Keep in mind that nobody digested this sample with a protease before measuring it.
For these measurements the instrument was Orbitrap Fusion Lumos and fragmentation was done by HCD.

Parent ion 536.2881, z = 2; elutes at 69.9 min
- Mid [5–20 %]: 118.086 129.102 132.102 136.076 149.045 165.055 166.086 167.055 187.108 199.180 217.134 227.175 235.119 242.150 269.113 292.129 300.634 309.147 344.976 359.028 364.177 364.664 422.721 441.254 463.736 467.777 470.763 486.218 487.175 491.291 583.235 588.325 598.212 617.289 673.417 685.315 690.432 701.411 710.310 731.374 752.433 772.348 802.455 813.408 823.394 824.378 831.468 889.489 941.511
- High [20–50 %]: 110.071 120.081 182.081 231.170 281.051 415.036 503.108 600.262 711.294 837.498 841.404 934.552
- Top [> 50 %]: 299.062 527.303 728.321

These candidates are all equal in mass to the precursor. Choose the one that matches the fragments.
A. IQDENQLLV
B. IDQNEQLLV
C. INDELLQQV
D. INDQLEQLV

Select A (IQDENQLLV).

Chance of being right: 99%
Annotation:
118.086 → y1
231.170 → y2
242.150 → b2
486.218 → b4
487.175 → int QDEN
583.235 → b5-NH3
600.262 → b5
710.310 → b6-H2O
711.294 → b6-NH3
728.321 → b6
813.408 → a7
823.394 → b7-H2O
824.378 → b7-NH3
841.404 → b7